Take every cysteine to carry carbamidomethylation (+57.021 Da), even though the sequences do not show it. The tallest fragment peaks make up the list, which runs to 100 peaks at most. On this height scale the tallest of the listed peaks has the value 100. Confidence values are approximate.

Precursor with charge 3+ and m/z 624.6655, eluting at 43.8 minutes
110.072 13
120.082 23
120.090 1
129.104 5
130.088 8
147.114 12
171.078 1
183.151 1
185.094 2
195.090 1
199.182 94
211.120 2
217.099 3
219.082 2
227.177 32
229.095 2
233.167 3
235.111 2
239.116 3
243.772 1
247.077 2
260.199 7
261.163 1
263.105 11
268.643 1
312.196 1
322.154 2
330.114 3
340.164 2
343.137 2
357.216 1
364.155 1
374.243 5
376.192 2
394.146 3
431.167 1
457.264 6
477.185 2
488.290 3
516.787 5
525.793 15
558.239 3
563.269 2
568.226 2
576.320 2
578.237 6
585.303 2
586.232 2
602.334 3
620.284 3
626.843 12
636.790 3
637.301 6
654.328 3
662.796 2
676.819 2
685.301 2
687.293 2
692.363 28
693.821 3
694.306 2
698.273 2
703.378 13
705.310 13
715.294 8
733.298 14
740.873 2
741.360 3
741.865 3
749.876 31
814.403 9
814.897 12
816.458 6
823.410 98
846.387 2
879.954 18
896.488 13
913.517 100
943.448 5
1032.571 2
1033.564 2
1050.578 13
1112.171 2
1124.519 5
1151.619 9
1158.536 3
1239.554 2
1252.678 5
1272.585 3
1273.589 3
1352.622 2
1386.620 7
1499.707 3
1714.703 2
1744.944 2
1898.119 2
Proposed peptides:
- LLFDMTTHPLTNNNIK (99%)
Modifications: none | Precursor mass error: +7.2 ppm | Intensity explained: 83% | Species: Homo sapiens | Neutral mass: 1870.975 Da | Stretches of unproven order: none
Peak annotations: 110.072 -> imm H, 120.082 -> imm F, 129.104 -> y1-H2O, 130.088 -> y1-NH3, 147.114 -> y1, 199.182 -> a2, 211.120 -> int(TH-CO), 219.082 -> int(DM-CO), 227.177 -> b2, 229.095 -> int(NN), 233.167 -> int(LF-CO), 235.111 -> int(FD-CO), 239.116 -> int(TH), 247.077 -> int(DM), 260.199 -> y2, 261.163 -> int(LF), 263.105 -> int(FD), 312.196 -> int(PLT), 322.154 -> int(TTH-H2O), 340.164 -> int(TTH), 343.137 -> int(NNN), 357.216 -> y3-NH3, 374.243 -> b3, 376.192 -> int(LFD), 394.146 -> int(FDM), 457.264 -> y8 2+, 488.290 -> y4, 516.787 -> y9-H2O 2+, 525.793 -> y9 2+, 576.320 -> y10 2+, 585.303 -> b10 2+, 602.334 -> y5, 626.843 -> y11 2+, 654.328 -> int(PLTNNN), 692.363 -> y12 2+, 703.378 -> y6, 740.873 -> b13-H2O 2+, 741.360 -> b13-NH3 2+, 741.865 -> b13-NH3 2+ isotope, 749.876 -> b13 2+, 814.403 -> y14-H2O 2+, 814.897 -> y14-NH3 2+, 816.458 -> y7, 823.410 -> y14 2+, 879.954 -> y15 2+, 896.488 -> y8-NH3, 913.517 -> y8, 1032.571 -> y9-H2O, 1033.564 -> y9-NH3, 1050.578 -> y9, 1151.619 -> y10, 1252.678 -> y11

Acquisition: Species sampled: Homo sapiens. The spectra were recorded with HCD fragmentation.